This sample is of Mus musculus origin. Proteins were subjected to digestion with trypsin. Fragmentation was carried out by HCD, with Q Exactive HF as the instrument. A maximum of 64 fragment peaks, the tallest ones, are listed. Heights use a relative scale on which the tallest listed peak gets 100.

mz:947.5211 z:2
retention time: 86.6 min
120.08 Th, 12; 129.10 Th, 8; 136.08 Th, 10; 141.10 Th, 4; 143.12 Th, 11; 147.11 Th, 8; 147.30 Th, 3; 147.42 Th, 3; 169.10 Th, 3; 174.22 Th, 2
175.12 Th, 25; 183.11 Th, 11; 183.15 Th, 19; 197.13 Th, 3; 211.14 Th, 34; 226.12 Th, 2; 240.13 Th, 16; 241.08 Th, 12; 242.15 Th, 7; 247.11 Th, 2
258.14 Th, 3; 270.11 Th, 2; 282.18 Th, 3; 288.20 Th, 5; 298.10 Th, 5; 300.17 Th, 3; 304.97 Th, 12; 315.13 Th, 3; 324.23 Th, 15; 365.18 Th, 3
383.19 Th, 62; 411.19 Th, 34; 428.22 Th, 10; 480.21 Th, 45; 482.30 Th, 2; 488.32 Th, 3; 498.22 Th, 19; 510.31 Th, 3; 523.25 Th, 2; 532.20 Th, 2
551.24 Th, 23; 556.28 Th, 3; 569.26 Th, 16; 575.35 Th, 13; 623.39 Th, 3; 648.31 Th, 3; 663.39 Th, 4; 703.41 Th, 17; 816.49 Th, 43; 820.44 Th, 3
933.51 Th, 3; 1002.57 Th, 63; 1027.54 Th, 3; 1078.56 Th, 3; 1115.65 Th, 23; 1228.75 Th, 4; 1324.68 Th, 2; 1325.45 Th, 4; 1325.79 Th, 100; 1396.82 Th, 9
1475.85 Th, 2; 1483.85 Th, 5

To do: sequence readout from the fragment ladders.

The precursor ion at m/z 947.5211 carries charge 2+, so its neutral mass is 1893.028 Da.

y ladder from the C-terminus, baseline water + proton = 19.018:
y1 175.12: +156.10 = R
y2 288.20: +113.08 = L/I
y4 488.32: +200.12 = perhaps L/I + S, or T + V (order unknown)
y5 575.35: +87.03 = S
y6 703.41: +128.06 = Q
y7 816.49: +113.08 = L/I
y8 1002.57: +186.08 = W
y9 1115.65: +113.08 = L/I
y10 1228.75: +113.10 = L/I
y11 1325.79: +97.04 = P
y12 1396.82: +71.03 = A
y13 1483.85: +87.03 = S
How far from the last y ion to MH+? 410.18 = a stretch that the mass alone does not identify

b ladder as read from the N-terminus, with a proton (1.007) as the base:
b(n) 241.08: +240.07 = a stretch that the mass alone does not identify
b(n) 298.10: +57.02 = G
b(n) 411.19: +113.09 = L/I
b(n) 498.22: +87.03 = S
b(n) 569.26: +71.04 = A
b(n) 1078.56: +509.30 = a stretch that the mass alone does not identify

Together the steps give (240.07 Da)GLSAPLLWLQS(200.12 Da)LR, with each open stretch written as its mass. L is written for L/I.

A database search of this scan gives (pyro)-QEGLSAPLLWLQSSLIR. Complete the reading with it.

240.07: (pyro)-QE, 240.075 by calculation
200.12: SL, 200.116 by calculation
The whole peptide comes to 1893.036 Da, against 1893.028 measured.

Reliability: 99%
Assignments: 175.12 = y1; 288.20 = y2; 488.32 = y4; 575.35 = y5; 703.41 = y6; 816.49 = y7; 1002.57 = y8; 1115.65 = y9; 1228.75 = y10; 1325.79 = y11; 663.39 = y11++; 1396.82 = y12; 1483.85 = y13; 241.08 = b2; 298.10 = b3; 411.19 = b4; 498.22 = b5; 569.26 = b6; 1078.56 = b10; 480.21 = b5-H2O; 551.24 = b6-H2O; 648.31 = b7-H2O; 270.11 = a3; 383.19 = a4; 141.10 = int. AP-CO; 169.10 = int. AP; 183.15 = int. PL-CO; 211.14 = int. PL; 240.13 = int. GLS-H2O; 242.15 = int. LQ; 258.14 = int. GLS; 282.18 = int. APL; 300.17 = int. LW; 324.23 = int. PLL; 510.31 = int. PLLW; 623.39 = int. PLLWL